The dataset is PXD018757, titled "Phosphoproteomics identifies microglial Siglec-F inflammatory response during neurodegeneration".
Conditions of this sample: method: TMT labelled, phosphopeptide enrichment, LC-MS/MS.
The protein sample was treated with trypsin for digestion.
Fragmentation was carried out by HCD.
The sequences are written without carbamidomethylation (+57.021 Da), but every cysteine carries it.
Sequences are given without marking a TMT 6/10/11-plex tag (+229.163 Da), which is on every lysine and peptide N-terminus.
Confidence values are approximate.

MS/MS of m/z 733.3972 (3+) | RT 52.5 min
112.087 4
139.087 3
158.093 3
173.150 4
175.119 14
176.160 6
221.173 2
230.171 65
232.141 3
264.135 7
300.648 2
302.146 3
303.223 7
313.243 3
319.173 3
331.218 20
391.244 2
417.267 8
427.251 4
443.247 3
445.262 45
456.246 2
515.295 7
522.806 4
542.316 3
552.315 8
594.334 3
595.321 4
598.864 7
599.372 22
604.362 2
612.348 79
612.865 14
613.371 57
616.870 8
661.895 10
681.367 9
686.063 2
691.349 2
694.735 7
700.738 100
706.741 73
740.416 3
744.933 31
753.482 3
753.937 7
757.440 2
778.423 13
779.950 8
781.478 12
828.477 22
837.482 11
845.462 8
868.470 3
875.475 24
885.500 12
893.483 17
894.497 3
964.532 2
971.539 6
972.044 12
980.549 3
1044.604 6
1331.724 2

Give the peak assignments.
175.12 -> y1 +R | 232.14 -> y2 +G | 319.17 -> y3 +S | 515.30 -> y5 +PV | 612.35 -> y6 +P | 331.22 -> b1 +T | 445.26 -> b2 +N | 542.32 -> b3 +P | 740.42 -> b5 +PT | 868.47 -> b6 +Q | 613.37 -> b7(2+) +K | 661.90 -> b8(2+) +P | 158.09 -> y1-NH3 | 302.15 -> y3-NH3 | 594.33 -> y6-H2O | 595.32 -> y6-NH3 | 681.37 -> y7-H3PO4 | 778.42 -> y8-H3PO4 | 875.48 -> y9-H3PO4 | 616.87 -> y10-H3PO4(2+) | 779.95 -> y13-H3PO4(2+) | 828.48 -> y14-H3PO4(2+) | 885.50 -> y15-H3PO4(2+) | 427.25 -> b2-H2O | 604.36 -> b7-H2O(2+) | 744.93 -> b10-H3PO4(2+) | 303.22 -> a1 | 417.27 -> a2 | 700.74 -> parent-H3PO4(3+) | 781.48 -> int. PPTQK | 112.09 -> imm. R-NH3 | 230.17 -> cleaved tag

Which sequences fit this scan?
TNPPTQKPPS[+79.9663]PPVSGR
Chance of being right: 99%

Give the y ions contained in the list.
y1, y2, y3, y5 and y6.

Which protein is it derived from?
Abl interactor 1 (Abi1, Q8CBW3), residues 174 to 189; number of other genes with the same peptide: 1.

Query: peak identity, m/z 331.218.
Ion b1 is the peak at m/z 331.218: the first residue (T), charge 1+.

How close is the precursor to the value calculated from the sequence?
The theoretical value, m/z 733.3960, yields a relative error of +1.6 ppm.